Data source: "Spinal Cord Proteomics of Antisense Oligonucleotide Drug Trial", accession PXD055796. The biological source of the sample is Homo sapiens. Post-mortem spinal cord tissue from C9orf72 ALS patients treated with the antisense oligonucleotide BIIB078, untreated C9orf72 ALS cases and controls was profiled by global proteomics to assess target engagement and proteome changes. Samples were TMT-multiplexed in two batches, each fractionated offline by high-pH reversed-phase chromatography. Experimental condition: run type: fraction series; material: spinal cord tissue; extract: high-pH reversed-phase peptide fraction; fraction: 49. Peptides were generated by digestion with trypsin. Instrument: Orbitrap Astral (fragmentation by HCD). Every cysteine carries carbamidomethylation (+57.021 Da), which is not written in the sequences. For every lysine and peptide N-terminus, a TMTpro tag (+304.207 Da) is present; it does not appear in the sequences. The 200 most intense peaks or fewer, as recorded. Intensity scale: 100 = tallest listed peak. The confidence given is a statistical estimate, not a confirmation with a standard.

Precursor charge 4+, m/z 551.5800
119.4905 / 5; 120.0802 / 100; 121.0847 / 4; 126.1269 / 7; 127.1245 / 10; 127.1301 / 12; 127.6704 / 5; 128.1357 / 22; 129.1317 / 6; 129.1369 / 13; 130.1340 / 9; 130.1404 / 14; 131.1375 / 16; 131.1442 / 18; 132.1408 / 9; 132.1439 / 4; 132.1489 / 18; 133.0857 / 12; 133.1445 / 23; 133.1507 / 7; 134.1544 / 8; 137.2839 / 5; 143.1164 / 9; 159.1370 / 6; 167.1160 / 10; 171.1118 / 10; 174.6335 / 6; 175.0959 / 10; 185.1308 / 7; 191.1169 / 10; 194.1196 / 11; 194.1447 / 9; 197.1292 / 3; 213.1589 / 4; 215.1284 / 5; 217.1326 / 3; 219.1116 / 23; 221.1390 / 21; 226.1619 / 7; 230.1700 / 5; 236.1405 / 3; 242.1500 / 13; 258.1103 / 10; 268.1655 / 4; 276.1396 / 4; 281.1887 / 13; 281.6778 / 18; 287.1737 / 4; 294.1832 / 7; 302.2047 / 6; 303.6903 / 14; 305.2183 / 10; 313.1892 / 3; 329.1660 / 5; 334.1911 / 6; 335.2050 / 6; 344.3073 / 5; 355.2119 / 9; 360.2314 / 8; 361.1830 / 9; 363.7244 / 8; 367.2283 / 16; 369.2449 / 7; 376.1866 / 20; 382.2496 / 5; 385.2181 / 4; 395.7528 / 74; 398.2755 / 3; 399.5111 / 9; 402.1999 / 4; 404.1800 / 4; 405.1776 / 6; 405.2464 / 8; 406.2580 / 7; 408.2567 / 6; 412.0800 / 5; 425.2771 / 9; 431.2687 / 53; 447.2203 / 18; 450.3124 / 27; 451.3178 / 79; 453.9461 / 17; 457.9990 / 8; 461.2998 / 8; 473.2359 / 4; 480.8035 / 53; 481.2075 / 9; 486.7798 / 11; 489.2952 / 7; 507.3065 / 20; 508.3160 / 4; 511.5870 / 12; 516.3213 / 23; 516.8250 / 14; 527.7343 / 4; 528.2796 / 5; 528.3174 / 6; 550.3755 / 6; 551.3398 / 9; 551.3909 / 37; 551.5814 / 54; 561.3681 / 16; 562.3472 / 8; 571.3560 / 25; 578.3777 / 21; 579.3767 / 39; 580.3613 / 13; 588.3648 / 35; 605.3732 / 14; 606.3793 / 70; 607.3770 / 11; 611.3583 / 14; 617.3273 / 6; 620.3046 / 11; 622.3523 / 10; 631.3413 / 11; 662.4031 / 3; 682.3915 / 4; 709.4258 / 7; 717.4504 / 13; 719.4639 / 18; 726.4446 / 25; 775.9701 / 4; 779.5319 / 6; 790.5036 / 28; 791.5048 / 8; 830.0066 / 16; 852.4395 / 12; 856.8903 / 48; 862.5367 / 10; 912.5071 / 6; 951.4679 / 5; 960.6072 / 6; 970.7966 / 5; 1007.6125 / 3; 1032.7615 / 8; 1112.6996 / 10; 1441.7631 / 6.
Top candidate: TTVLAAVAFLDAFQK - 0.99
Elemental formula: C91[13C]14H169N19[15N]4O27; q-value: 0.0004; Order taken from the database: A6-V7, A8-L10, D11-A12
Peak assignments: y1 at 451.32 | y1^2 at 226.16 | y2 at 579.38 | y3 at 726.44 | y3^2 at 363.72 | y5 at 912.51 | y8^2 at 622.35 | b1 at 406.26 | b2 at 507.31 | b3 at 606.38 | b4 at 719.46 | b5 at 790.50 | b7 at 960.61 | y2-18 at 561.37 | y2-17 at 562.35 | y2-17^2 at 281.68 | y3-17 at 709.43 | y3-17^2 at 355.21 | b2-18 at 489.30 | b3-18 at 588.36 | a3 at 578.38 | precursor^4 at 551.58 | internal AAV at 242.15 | internal FLD at 376.19 | internal AFLD at 447.22 | Imm-F at 120.08 | reporter ion at 126.13 | reporter ion at 127.12 | reporter ion at 127.13 | reporter ion at 128.14 | reporter ion at 129.13 | reporter ion at 129.14 | reporter ion at 130.13 | reporter ion at 130.14 | reporter ion at 131.14 | reporter ion at 131.14 | reporter ion at 132.14 | reporter ion at 132.14 | reporter ion at 132.15 | reporter ion at 133.14 | reporter ion at 133.15 | reporter ion at 134.15 | Imm-F 13C at 121.08 | b3 13C at 607.38 | b5 13C at 791.50